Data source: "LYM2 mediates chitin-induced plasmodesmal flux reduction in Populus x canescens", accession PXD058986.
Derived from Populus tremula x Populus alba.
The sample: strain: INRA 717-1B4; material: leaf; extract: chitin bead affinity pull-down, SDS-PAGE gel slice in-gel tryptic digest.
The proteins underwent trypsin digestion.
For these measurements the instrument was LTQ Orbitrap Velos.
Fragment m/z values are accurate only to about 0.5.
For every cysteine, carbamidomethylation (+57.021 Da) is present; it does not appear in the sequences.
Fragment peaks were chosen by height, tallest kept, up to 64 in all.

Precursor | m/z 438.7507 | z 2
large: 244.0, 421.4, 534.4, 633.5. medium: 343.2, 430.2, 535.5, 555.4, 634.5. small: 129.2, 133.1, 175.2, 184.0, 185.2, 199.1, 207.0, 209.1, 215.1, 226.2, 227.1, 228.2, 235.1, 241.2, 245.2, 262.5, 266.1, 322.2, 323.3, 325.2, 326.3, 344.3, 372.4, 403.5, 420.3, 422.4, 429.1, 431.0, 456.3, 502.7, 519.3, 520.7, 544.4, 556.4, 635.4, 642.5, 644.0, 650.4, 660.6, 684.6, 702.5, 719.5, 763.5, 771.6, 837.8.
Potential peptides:
- DQVLVFR (prob. 98%)
Formula: C40H65N11O11; Theoretical neutral mass: 875.4865 Da; Share of listed intensity explained: 82%; Bonds covered: 5 of 6; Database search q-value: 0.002; Stretches of unproven order: D1-Q2
Peak assignments: 175.2 -> y1, 226.2 -> b2-H2O, 227.1 -> b2-NH3, 244.0 -> b2, 322.2 -> y2, 325.2 -> b3-H2O, 343.2 -> b3, 421.4 -> y3, 422.4 -> y3 13C, 430.2 -> precursor-H2O²⁺, 456.3 -> b4, 534.4 -> y4, 535.5 -> y4 13C, 555.4 -> b5, 556.4 -> b5 13C, 633.5 -> y5, 634.5 -> y5 13C, 684.6 -> b6-H2O, 702.5 -> b6